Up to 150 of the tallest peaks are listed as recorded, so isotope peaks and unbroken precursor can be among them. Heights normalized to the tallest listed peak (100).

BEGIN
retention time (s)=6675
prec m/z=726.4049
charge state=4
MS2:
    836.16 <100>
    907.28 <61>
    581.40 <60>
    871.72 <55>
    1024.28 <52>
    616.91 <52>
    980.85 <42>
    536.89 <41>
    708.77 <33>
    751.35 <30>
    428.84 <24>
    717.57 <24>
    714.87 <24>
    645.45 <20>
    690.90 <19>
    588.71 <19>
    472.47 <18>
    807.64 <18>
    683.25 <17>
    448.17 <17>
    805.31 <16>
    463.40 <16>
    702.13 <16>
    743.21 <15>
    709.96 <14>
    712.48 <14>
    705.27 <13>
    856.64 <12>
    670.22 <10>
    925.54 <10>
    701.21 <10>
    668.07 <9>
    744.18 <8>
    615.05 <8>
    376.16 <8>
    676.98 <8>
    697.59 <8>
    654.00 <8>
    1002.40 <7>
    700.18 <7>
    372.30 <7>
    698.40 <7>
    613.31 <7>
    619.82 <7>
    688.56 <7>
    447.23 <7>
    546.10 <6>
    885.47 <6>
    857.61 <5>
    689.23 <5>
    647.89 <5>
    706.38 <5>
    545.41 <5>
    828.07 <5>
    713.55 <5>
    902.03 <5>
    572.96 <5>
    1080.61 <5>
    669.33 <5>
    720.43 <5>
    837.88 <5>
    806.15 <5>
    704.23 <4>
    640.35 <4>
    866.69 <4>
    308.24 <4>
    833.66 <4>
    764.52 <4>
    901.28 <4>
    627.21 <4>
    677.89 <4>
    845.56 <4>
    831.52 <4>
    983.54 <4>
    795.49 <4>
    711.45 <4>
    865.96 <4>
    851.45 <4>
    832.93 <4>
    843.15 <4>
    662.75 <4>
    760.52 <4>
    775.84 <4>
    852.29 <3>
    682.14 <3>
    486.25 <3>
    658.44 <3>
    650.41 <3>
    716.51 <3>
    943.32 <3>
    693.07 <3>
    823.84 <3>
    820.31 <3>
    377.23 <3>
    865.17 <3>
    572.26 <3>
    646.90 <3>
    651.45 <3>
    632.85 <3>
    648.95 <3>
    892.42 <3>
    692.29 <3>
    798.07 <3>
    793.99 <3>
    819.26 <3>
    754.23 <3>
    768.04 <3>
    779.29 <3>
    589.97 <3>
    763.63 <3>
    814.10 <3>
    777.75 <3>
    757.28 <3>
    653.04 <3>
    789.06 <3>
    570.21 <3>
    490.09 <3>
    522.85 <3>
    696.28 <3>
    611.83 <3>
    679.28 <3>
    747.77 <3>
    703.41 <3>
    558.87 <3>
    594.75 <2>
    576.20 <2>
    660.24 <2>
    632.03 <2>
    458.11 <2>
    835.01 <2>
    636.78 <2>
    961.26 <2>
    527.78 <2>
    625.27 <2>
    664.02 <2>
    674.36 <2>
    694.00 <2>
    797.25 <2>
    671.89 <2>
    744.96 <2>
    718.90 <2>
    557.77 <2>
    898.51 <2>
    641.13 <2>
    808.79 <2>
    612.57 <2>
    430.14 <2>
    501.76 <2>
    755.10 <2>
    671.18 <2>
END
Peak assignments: b8++ (472.47); b4+ (486.25); y16+++ or b10++ (581.40); b11++ (616.91); b12++ (645.45); y19+++ (683.25); b13++ (702.13); b14++ or y13++ (751.35); y14++ (807.64); y15++ (836.16); b7+ (856.64); b7+ isotope (857.61); y16++ (871.72); y17++ (907.28); b8-H2O+ (925.54); y18++ (980.85); y19++ (1024.28)
Proposed peptide: [TMT6plex]-GAAGEQLSFAAGLVYSLSLLQATLHR [secure, 98%]
PTMs: a TMT 6/10/11-plex tag on the N-terminus
Chemical formula: C128[13C]4H213N34[15N]O38
Cleavages seen: 8 of 25
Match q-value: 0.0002
Observed mass: 2901.590 Da
Residues the ladder does not order: G1-G4, E5-L7, V14-R26

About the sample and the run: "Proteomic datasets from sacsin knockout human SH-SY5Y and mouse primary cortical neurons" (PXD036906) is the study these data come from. The sample analysed here came from Mus musculus. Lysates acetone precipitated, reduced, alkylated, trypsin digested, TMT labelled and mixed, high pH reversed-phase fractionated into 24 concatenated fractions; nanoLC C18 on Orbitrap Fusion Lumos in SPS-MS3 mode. Enzyme used for proteolysis: trypsin. Ions fragmented via CID. The fragment scans are low resolution (about ±0.5 m/z).